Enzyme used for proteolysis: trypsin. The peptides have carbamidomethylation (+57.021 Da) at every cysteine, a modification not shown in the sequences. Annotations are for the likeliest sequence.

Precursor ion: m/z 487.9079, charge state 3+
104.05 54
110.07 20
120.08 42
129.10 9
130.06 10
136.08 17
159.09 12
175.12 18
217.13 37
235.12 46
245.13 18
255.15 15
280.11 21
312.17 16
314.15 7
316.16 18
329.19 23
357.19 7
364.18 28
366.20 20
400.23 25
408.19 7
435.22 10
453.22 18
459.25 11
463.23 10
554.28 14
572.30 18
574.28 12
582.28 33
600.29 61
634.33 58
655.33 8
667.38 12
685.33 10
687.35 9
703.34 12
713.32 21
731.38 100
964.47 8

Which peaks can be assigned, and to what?
175.12: y1; 329.19: y3; 400.23: y4; 634.33: y6; 731.38: y7; 366.20: y7^2; 235.12: b2; 453.22: b4; 600.29: b5; 255.15: y2-NH3; 312.17: y3-NH3; 357.19: y7-H2O^2; 364.18: b3-H2O; 582.28: b5-H2O; 713.32: b6-H2O; 572.30: a5; 217.13: internal PF-CO; 245.13: internal PF; 316.16: internal PFA; 463.23: internal PFAF; 104.05: imm. M; 110.07: imm. H; 120.08: imm. F

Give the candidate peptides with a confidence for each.
  HPFAFMPFSAGPR [confident]

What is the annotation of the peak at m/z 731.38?
It is y7 at m/z 731.38: the last 7 residues (PFSAGPR), charge 1+.